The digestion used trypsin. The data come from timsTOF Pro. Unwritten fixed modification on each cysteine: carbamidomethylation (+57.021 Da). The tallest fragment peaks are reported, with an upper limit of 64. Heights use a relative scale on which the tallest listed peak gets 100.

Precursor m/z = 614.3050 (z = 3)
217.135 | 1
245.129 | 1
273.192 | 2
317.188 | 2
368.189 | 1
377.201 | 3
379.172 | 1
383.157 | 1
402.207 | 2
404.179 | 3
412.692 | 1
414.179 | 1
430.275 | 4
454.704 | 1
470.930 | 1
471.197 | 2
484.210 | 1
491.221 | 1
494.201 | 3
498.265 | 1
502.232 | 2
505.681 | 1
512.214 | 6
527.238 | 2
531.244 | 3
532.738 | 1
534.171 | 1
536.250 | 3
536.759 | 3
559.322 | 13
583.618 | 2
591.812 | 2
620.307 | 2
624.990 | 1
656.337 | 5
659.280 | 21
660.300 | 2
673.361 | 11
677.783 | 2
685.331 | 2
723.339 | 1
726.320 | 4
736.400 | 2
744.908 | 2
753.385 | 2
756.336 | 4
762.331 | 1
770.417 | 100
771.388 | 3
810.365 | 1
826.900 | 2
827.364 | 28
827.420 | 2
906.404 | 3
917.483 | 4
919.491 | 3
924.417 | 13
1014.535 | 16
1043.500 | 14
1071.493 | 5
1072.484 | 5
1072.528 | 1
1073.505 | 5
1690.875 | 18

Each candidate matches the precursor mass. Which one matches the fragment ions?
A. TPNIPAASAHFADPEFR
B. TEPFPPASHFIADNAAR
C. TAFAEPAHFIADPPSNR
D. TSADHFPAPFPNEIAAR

D.

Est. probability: 99%
Identified fragments: y3 = 317.188 | y4 = 430.275 | y5 = 559.322 | y6 = 673.361 | y7 = 770.417 | y8 = 917.483 | y9 = 1014.535 | y11^2 = 591.812 | y15^2 = 826.900 | b5 = 512.214 | b6 = 659.280 | b7 = 756.336 | b8 = 827.364 | b9 = 924.417 | b10 = 1071.493 | b10^2 = 536.250 | y6-NH3 = 656.337 | y7-NH3 = 753.385 | y7-NH3^2 = 377.201 | b5-H2O = 494.201 | b9-H2O = 906.404 | b10-H2O^2 = 527.238 | a5 = 484.210 | a10 = 1043.500 | int. FP-CO = 217.135 | int. FP = 245.129 | int. ADHF = 471.197